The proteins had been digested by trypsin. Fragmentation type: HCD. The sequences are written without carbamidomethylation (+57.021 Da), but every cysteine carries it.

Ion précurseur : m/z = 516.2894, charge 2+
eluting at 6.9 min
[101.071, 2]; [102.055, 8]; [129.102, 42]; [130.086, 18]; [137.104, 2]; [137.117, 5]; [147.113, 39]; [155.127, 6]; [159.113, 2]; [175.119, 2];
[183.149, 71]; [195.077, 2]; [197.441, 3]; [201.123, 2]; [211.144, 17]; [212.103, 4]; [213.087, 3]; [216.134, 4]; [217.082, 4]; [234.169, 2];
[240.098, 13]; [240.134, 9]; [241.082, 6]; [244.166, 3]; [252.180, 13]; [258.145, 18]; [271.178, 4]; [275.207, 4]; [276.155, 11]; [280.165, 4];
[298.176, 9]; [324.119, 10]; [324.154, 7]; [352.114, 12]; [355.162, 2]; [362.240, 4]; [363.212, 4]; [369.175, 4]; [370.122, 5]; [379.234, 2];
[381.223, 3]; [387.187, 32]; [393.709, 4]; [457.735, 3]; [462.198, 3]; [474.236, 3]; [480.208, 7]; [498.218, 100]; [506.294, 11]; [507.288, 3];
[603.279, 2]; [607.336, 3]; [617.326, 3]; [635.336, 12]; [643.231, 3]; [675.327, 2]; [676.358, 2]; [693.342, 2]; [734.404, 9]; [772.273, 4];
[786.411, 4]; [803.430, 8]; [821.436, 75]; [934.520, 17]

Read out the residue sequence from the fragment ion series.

Precursor record: m/z 516.2894 | charge 2+ | neutral mass 1030.564 Da.

y-ion series, C-terminus onward, starting at 19.018 (water plus a proton):
y1 147.113: +128.095 = K
y2 275.207: +128.094 = K
y3 362.240: +87.033 = S
y5 506.294: +144.054 = maybe G + S; order not shown
y6 635.336: +129.042 = E
y7 734.404: +99.068 = V
y8 821.436: +87.032 = S
y9 934.520: +113.084 = L/I
Last y ion to whole peptide (MH+): 97.05 = P

b ions: N-terminus first, starting mass one proton (1.007):
b2 211.144: +210.137 = maybe L/I + P; order not shown
b3 298.176: +87.032 = S

Partial sequence: PLSVE<144.054>SKK. Read L as L or I.

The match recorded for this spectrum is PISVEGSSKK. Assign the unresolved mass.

144.054: GS, 144.053 by calculation
Calculated mass 1030.566 Da; observed 1030.564 Da.

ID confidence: 99%
Peak annotations: 102.055 immonium E | 129.102 y1-H2O | 130.086 y1-NH3 | 147.113 y1 | 183.149 a2 | 201.123 internal IS | 211.144 b2 | 216.134 internal SK | 275.207 y2 | 280.165 b3-H2O | 298.176 b3 | 362.240 y3 | 379.234 b4-H2O | 506.294 y5 | 507.288 precursor-H2O^2+ | 617.326 y6-H2O | 635.336 y6 | 734.404 y7 | 803.430 y8-H2O | 821.436 y8 | 934.520 y9